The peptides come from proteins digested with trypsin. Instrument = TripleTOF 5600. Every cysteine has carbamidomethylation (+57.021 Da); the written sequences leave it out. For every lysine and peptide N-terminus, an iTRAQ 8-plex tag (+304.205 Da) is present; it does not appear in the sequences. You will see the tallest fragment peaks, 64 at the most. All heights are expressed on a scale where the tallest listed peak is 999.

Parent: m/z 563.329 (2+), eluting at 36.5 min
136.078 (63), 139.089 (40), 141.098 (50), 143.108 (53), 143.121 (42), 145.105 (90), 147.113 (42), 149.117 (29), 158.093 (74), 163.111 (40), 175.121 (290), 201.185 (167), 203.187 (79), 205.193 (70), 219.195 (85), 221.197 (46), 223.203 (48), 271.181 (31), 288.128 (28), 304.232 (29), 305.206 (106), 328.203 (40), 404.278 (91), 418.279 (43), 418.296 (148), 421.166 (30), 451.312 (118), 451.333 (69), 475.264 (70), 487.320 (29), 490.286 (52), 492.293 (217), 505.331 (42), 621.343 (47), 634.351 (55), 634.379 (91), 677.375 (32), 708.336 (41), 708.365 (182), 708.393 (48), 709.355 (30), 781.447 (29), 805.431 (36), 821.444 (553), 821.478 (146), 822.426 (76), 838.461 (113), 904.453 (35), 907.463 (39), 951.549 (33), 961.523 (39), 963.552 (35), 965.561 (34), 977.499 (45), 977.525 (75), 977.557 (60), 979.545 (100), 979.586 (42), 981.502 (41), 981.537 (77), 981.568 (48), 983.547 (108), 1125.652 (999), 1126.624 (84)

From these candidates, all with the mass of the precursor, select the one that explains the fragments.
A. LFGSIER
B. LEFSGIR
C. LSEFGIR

Final answer: C, LSEFGIR.

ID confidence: very strong
Peak identities: 175.12 y1, 492.29 y4, 708.37 y6, 418.30 b1, 838.46 b5, 634.38 b3, 158.09 y1-NH3, 475.26 y4-NH3, 621.34 y5, 505.33 b2, 328.20 y3-NH3, 951.55 b6, 271.18 y2-NH3, 781.45 b4, 487.32 b2-H2O